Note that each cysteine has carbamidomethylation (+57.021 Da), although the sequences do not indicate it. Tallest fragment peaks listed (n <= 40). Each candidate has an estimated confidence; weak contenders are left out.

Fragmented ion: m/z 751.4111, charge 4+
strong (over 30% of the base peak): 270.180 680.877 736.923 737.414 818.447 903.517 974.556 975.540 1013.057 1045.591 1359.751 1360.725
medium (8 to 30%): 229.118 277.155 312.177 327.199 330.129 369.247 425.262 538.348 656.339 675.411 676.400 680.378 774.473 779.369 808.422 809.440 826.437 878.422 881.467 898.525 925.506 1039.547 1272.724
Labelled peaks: {"312.177": "y2", "425.262": "y3", "538.348": "y4", "675.411": "y5", "774.473": "y6", "903.517": "y7", "974.556": "y8", "1045.591": "y9", "1272.724": "y11", "1359.751": "y12", "680.378": "y12(2+)", "736.923": "y13(2+)", "818.447": "y14(2+)", "1039.547": "y18(2+)", "270.180": "b3", "369.247": "b4", "826.437": "b10", "925.506": "b11", "809.440": "y14-18(2+)", "808.422": "b10-18", "229.118": "internal VE", "277.155": "internal LY", "330.129": "internal EEA"}
Rank 1: VAVVGGGNTAVEEALYLSNIAAEVHLIHR
Reliability: very strong
PTMs: none | Elemental formula: C133H216N38O41 | Calculated monoisotopic mass: 3001.5985 Da | Precursor mass error: +5.6 ppm | Intensity explained: 67% | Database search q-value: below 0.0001 | Precursor neutral mass: 3001.615 Da

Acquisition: Protease: trypsin. How were the spectra acquired? On Q Exactive HF, using HCD.